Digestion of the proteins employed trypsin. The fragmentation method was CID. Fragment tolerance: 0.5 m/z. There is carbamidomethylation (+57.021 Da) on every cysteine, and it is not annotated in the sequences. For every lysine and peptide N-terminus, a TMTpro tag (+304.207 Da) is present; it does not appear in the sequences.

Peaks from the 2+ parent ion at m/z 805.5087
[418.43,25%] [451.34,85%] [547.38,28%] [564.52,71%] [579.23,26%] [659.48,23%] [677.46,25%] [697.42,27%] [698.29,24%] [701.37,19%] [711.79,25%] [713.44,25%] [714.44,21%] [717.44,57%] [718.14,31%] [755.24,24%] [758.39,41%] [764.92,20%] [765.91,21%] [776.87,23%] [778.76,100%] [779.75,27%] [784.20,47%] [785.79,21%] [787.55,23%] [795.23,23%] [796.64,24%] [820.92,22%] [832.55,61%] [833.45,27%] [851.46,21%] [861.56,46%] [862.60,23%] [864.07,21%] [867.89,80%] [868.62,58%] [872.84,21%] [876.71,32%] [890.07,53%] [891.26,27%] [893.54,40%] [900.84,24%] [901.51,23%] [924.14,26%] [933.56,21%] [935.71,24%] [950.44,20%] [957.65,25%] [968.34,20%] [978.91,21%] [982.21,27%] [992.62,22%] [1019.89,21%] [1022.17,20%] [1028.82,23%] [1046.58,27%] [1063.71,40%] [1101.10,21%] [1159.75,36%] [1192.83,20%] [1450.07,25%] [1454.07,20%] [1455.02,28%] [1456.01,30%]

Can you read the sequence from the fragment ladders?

From precursor m/z 805.5087 and charge 2+, the neutral mass comes to 1609.003 Da.

y ladder, read from the C-terminal end, beginning with water plus a proton (19.018):
y1 451.34: +432.32 = K(+304.21)
y2 564.52: +113.18 = L/I
y3 677.46: +112.94 = L/I
y4 778.76: +101.30 = T
y5 893.54: +114.78 = D
y7 1063.71: +170.17 = a gap (could be A + V, or G + L/I, in either order)
y8 1192.83: +129.12 = E
Delta mass, final y ion to intact peptide (MH+): 417.18 = L/I with the terminal +304.21

b ions: N-terminus first, starting mass one proton (1.007):
b1 418.43: +417.42 = L/I with the terminal +304.21
b2 547.38: +128.95 = E
b4 717.44: +170.06 = a gap (could be A + V, or G + L/I, in either order)
b5 832.55: +115.11 = D
b6 933.56: +101.01 = T
b7 1046.58: +113.02 = L/I
b8 1159.75: +113.17 = L/I
Final b -> MH+ less water: 432.25 = K(+304.21)

Reading, N- to C-terminus: LE[170.06]DTLLK (unresolved stretches are given as masses). L stands for leucine or isoleucine, which have the same mass.

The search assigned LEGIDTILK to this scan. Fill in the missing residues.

- GI: calculated 170.106, observed 170.06
The whole peptide comes to 1608.995 Da, against 1609.003 measured.

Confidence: 99%
Peaks accounted for: 418.43 [b1] | 451.34 [y1] | 547.38 [b2] | 564.52 [y2] | 659.48 [y3-H2O] | 677.46 [y3] | 717.44 [b4] | 778.76 [y4] | 779.75 [y4 13C] | 796.64 [precursor-H2O++] | 832.55 [b5] | 833.45 [b5 13C] | 893.54 [y5] | 933.56 [b6] | 1046.58 [b7] | 1063.71 [y7] | 1159.75 [b8] | 1192.83 [y8]